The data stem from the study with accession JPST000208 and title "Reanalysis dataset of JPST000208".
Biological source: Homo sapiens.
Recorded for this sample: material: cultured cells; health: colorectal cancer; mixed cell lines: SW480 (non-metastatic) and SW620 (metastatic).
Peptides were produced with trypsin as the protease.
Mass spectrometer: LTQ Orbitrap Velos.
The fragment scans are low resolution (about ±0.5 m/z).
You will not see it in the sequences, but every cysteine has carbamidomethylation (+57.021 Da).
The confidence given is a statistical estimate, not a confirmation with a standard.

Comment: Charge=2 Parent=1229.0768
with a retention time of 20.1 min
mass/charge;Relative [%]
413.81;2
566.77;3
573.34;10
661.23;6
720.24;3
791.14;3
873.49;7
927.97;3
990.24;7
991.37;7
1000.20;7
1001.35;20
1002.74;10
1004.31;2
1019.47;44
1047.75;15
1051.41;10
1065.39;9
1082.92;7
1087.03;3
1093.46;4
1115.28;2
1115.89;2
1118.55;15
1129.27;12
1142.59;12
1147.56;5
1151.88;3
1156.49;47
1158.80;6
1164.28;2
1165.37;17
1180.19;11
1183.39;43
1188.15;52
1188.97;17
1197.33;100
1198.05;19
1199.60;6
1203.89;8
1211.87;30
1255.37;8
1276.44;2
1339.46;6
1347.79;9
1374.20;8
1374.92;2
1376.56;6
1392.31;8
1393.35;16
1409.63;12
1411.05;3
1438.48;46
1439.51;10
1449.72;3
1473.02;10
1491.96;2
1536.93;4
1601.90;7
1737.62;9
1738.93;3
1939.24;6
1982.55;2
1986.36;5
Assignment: HHEQEM(ox)EKHHVPSDFNVNVK
Confidence: 90%
Modified residues: oxidation on M6
Elemental formula: C105H157N33O34S
Precursor mass error: +4.0 ppm
Explained intensity: 27%
Cleavages seen: 7 of 19
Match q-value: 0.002
Neutral mass: 2456.139 Da
Residues the ladder does not order: H1-E5, M6-K8, P12-D14, N16-V19
Identified fragments: y5 at 573.34, y9 at 1019.47, y10 at 1118.55, b5 at 661.23, b8 at 1065.39, b10 at 1339.46, b11 at 1438.48, b14 at 1737.62, b19++ at 1156.49, y18-H2O++ at 1082.92, b6-NH3 at 791.14, b11 isotope at 1439.51